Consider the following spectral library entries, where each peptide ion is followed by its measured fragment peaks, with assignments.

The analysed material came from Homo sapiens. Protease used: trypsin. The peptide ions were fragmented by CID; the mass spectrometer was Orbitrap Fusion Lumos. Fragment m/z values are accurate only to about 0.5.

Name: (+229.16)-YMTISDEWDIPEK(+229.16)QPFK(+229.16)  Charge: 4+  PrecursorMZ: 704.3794
310.73=0.037 = y3++, 376.24=0.033 = y1+, 444.77=0.209, 482.24=0.036, 535.19=0.040 = b7++,
582.79=0.078 = y10+++, 584.44=0.033, 620.37=0.250 = y3+, 621.39=0.047 = y3+ isotope, 625.42=0.032 = b3+,
628.62=0.099 = b8++, 633.17=0.033, 634.38=0.031, 658.23=0.109 = y12-H2O+++, 659.80=0.038,
666.51=1.000 = y7++, 667.52=0.069, 686.07=0.100 = b9++, 689.86=0.059, 692.94=0.055,
695.30=0.034, 712.39=0.140, 713.48=0.033, 723.09=0.092 = y8++, 732.54=0.039,
733.29=0.039 = b10-H2O++, 738.52=0.108 = b4+, 739.42=0.040 = b4+ isotope, 742.48=0.241 = b10++, 780.75=0.137 = y9++,
781.59=0.035, 873.94=0.053 = y10++, 940.44=0.051 = b6+, 1069.44=0.115 = b7+, 1070.43=0.055 = b7+ isotope,
1097.92=0.033 = b14++, 1098.66=0.069, 1370.62=0.079 = b9+, 1371.69=0.046 = b9+ isotope, 1484.65=0.034
Match confidence: confident, 99%

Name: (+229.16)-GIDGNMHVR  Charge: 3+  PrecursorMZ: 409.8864
175.08=0.090 = y1+, 206.12=0.071 = y3++, 263.07=0.045, 271.71=0.082 = y4++, 274.18=0.130 = y2+,
311.73=0.074, 328.74=0.065 = y5++, 334.46=0.038, 348.75=0.176, 357.13=0.575 = y6++,
357.84=0.056, 376.22=0.073, 379.66=0.043, 388.55=0.105, 392.02=0.067,
394.23=0.068 = y3-NH3+, 395.67=0.101, 398.03=0.126, 398.73=0.053, 400.48=0.175 = b6-H2O++ or b2+,
401.37=0.165, 404.22=1.000 = prec-H2O+++, 453.83=0.050, 455.19=0.043, 463.77=0.091,
469.36=0.042, 477.74=0.089 = b7++, 515.31=0.433 = b3+, 516.31=0.059 = b3+ isotope, 523.28=0.072,
527.13=0.052, 535.65=0.046, 536.48=0.085, 542.28=0.103 = y4+, 545.92=0.061,
572.37=0.089 = b4+, 622.42=0.057, 686.40=0.263 = b5+, 687.31=0.050 = b5+ isotope, 817.43=0.077 = b6+
Match confidence: confident, 99%

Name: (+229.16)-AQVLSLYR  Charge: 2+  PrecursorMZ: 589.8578
175.16=0.111 = y1+, 230.21=0.288, 301.15=0.132 = b1+, 321.10=0.158 = y2-NH3+, 355.64=0.077,
376.27=0.095, 429.23=0.310 = b2+, 451.54=0.086, 500.32=0.093 = a3+, 521.06=0.115,
525.42=0.106, 528.28=0.354 = b3+, 538.29=0.122 = y4+, 557.84=1.000, 558.52=0.100,
559.80=0.081, 565.38=0.098, 568.21=0.284, 580.97=0.445 = prec-H2O++, 632.88=0.101,
634.35=0.076 = y5-NH3+, 640.39=0.093, 641.40=0.146 = b4+, 651.40=0.193 = y5+, 690.43=0.091,
710.48=0.116 = b5-H2O+, 728.49=0.329 = b5+, 731.28=0.076, 750.48=0.231 = y6+, 813.74=0.086,
823.51=0.366 = b6-H2O+, 841.54=0.496 = b6+, 878.52=0.380 = y7+, 949.62=0.108, 976.65=0.099,
1004.59=0.445 = b7+, 1020.52=0.236, 1021.58=0.533, 1022.50=0.326, 1024.62=0.422
Match confidence: confident, 99%

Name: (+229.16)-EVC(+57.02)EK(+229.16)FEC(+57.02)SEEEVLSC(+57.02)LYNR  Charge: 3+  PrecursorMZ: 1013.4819
690.79=0.292 = b7++, 725.30=0.130 = y5+, 747.37=0.188 = b4+, 770.96=0.210 = b8++, 812.39=0.236 = y6+,
814.57=0.106 = b9++, 878.97=0.434 = b10++, 881.53=0.106, 882.73=0.131, 925.44=0.269 = y7+,
928.63=0.133, 943.50=0.648 = b11++, 974.71=0.158, 977.39=0.110, 981.49=0.136,
983.33=0.355, 986.80=0.111, 991.96=0.228, 993.27=0.167, 994.12=0.231,
995.44=0.157, 998.63=0.109, 1024.46=0.208 = y8+, 1057.54=1.000 = b13++, 1114.09=0.330 = b14++,
1136.02=0.109, 1146.50=0.198 = y16++, 1148.57=0.126 = b15-H2O++, 1153.59=0.210 = y9+, 1157.68=0.123 = b15++,
1228.67=0.113 = b16-H2O++, 1282.63=0.213 = y10+, 1291.18=0.187 = y18++, 1340.81=0.267 = y19++, 1405.26=0.151,
1432.84=0.237 = b19++, 1440.89=0.394, 1441.80=0.261, 1442.73=0.295, 1658.75=0.123 = y13+
Match confidence: confident, 99%